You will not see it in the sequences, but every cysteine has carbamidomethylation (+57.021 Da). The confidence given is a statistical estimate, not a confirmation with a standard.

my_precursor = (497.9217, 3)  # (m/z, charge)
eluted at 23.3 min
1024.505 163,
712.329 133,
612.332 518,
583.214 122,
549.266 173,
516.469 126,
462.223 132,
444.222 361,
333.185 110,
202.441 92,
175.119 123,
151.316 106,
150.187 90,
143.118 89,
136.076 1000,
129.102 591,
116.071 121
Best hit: AVKPTDPAYSEASR (probable, 90%)
Mods: none
Calculated mass: 1490.7365 Da
Mass error: +4.5 ppm
Share of listed intensity explained: 65%
Backbone bonds with an ion: 6 of 13
Residues the ladder does not order: A1-D6, P7-A8, A12-S13
Annotation:
1024.505 163 = ?,
712.329 133 = y6,
612.332 518 = b6,
583.214 122 = ?,
549.266 173 = y5,
516.469 126 = ?,
462.223 132 = y4,
444.222 361 = y4-H2O,
333.185 110 = y3,
202.441 92 = ?,
175.119 123 = y1,
151.316 106 = ?,
150.187 90 = ?,
143.118 89 = a2,
136.076 1000 = Y immonium,
129.102 591 = ?,
116.071 121 = ?

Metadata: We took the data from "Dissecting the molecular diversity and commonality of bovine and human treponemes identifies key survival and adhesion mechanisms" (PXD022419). Sample conditions: material: cell pellet. Proteins were proteolysed with trypsin. Data acquired on Q Exactive.